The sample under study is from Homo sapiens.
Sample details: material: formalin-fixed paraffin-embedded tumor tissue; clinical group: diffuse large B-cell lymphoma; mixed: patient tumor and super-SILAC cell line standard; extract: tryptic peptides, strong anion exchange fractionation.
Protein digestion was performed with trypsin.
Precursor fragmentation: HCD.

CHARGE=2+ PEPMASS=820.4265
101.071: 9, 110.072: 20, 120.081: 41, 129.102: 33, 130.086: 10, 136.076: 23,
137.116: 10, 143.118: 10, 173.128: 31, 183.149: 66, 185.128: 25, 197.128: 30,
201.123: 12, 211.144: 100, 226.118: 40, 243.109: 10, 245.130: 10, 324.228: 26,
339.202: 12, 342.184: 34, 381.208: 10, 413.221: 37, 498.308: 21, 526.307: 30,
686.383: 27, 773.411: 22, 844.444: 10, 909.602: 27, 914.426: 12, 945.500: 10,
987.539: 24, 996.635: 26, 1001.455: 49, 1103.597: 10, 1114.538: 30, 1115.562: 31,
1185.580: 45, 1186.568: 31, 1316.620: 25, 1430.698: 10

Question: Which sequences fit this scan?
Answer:
- LPLMALSTTMAESFK, confident

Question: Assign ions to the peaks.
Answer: imm F = 120.081, y(1)-H2O = 129.102, y(1)-NH3 = 130.086, int(LS-CO) = 173.128, a(2) = 183.149, int(AL) = 185.128, int(LS) = 201.123, b(2) = 211.144, int(LM) = 245.130, b(3) = 324.228, int(PLM) = 342.184, y(3) = 381.208, int(PLMA) = 413.221, a(5) = 498.308, b(5) = 526.307, y(8) = 914.426, y(9) = 1001.455, y(10) = 1114.538, y(11) = 1185.580, y(12) = 1316.620

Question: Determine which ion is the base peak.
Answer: m/z 211.144 is assigned as b(2), that is, the first 2 residues (LP), charge 1+.

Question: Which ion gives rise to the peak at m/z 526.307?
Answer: m/z 526.307 corresponds to b(5), i.e. the first 5 residues (LPLMA), charge 1+.

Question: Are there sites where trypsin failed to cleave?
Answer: It has none.

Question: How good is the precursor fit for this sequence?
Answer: Computed m/z 820.4253, giving +1.4 ppm error.